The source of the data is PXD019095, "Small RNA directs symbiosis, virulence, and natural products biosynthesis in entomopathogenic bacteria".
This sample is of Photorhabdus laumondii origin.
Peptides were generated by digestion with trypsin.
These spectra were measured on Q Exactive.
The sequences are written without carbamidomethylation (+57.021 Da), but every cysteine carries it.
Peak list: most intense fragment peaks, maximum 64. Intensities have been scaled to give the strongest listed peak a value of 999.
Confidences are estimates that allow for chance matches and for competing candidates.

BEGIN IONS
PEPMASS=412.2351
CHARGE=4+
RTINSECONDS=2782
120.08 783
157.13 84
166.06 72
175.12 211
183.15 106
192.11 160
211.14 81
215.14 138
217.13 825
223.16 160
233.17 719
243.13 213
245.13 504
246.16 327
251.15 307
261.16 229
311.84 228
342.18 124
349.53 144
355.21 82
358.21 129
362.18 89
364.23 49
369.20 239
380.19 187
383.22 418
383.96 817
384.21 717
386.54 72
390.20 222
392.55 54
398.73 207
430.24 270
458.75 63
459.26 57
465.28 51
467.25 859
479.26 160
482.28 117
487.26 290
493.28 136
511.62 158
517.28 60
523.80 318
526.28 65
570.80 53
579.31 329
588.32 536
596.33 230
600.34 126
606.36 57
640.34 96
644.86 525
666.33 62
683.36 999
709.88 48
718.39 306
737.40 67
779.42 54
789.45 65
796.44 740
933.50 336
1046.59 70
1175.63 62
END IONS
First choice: IPFIEIHLSNVHAR
Probability correct: 99%
Mods: none; Formula: C76H120N22O19; Calculated mass: 1644.9100 Da; Mass error: +0.8 ppm; Bond coverage: 13 of 13; Protein's organism: Photorhabdus laumondii; Observed mass: 1644.911 Da
Fragment ions:
- 120.08: immonium F
- 175.12: y(1)
- 183.15: a(2)
- 192.11: y(3)²⁺
- 211.14: b(2)
- 215.14: IE-CO internal
- 217.13: PF-CO internal
- 223.16: IH-CO internal
- 233.17: FI-CO internal
- 243.13: IE internal
- 245.13: PF internal
- 246.16: y(2)
- 251.15: IH internal
- 261.16: FI internal
- 311.84: y(8)³⁺
- 342.18: y(6)²⁺
- 349.53: y(9)³⁺
- 358.21: b(3)
- 362.18: EIH-H2O internal
- 364.23: IHL internal
- 380.19: EIH internal
- 383.22: y(3)
- 383.96: y(13)⁴⁺
- 384.21: y(13)⁴⁺+i
- 390.20: FIE internal
- 392.55: y(10)³⁺
- 398.73: y(7)²⁺
- 430.24: y(11)³⁺
- 458.75: y(8)-NH3²⁺
- 467.25: y(8)²⁺
- 479.26: y(12)³⁺
- 482.28: y(4)
- 487.26: PFIE internal
- 493.28: IEIH internal
- 511.62: y(13)³⁺
- 523.80: y(9)²⁺
- 588.32: y(10)²⁺
- 596.33: y(5)
- 600.34: b(5)
- 644.86: y(11)²⁺
- 666.33: y(6)-NH3
- 683.36: y(6)
- 709.88: y(12)-NH3²⁺
- 718.39: y(12)²⁺
- 737.40: PFIEIH internal
- 779.42: y(7)-NH3
- 796.44: y(7)
- 933.50: y(8)
- 1046.59: y(9)
- 1175.63: y(10)